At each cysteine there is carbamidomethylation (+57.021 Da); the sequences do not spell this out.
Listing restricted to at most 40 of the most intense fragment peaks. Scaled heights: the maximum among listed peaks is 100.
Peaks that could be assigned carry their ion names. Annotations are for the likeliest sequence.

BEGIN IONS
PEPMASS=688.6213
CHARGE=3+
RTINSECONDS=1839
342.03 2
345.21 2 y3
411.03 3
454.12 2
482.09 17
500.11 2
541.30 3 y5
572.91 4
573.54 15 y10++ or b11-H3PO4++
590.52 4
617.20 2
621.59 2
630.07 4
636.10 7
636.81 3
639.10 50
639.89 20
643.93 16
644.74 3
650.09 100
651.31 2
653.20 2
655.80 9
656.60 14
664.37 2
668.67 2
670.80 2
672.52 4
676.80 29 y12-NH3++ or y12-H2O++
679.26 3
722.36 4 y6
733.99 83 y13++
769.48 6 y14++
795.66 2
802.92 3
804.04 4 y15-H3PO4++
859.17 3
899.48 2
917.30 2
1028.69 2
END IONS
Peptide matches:
1) ETES[+79.9663]APGS[+79.9663]PRAVT[+79.9663]PVPTK - high, 90%
2) ET[+79.9663]ESAPGS[+79.9663]PRAVT[+79.9663]PVPTK - very low, 5%
The fragments leave the site open.
PTMs: phosphorylation on S4, phosphorylation on S8 and phosphorylation on T13 | Bonds covered: 5 of 17 | From protein: La-related protein 1 (Larp1, Q6ZQ58) | Position in protein: 491-508 | Taxon: Mus musculus | Stretches of unproven order: E1-S4, P6-V12, P14-V15, P16-K18

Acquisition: Species sampled: Mus musculus. Sample conditions: run type: fraction series; material: testis; extract: phosphopeptides, SCX-IMAC enrichment; fraction: 2. Protein cleavage by trypsin. Fragment spectra were generated by CID and measured on LTQ Orbitrap. Low-resolution MS/MS; allow 0.5 m/z on fragment masses.